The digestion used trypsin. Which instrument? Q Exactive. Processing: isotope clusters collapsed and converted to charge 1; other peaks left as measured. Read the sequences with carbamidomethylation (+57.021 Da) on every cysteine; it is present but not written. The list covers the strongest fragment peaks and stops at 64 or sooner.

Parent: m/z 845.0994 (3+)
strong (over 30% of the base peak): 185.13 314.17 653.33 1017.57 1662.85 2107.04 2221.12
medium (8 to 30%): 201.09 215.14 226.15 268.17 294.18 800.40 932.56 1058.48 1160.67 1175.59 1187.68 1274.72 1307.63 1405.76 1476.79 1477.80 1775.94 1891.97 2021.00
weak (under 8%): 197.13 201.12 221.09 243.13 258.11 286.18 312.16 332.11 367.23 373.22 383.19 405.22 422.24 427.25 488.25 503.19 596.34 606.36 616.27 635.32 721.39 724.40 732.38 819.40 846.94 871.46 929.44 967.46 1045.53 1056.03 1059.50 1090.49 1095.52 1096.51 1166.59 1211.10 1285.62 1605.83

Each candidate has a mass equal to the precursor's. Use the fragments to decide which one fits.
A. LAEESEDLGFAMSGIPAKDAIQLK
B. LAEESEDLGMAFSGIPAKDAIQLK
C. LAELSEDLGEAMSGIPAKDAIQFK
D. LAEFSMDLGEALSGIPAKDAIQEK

Select C (LAELSEDLGEAMSGIPAKDAIQFK).

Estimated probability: 0.99
Fragment ions: 294.18 y2 | 422.24 y3 | 268.17 y4++ | 606.36 y5 | 721.39 y6 | 1017.57 y9 | 1187.68 y11 | 1274.72 y12 | 1405.76 y13 | 1476.79 y14 | 1605.83 y15 | 1662.85 y16 | 1775.94 y17 | 2107.04 y20 | 185.13 b2 | 314.17 b3 | 427.25 b4 | 405.22 y3-NH3 | 286.18 a3 | 201.09 internal AE | 201.12 internal LS | 215.14 internal EL-CO | 243.13 internal EL | 258.11 internal GEA | 332.11 internal SED | 596.34 internal PAKDAI | 1477.80 y14 M+1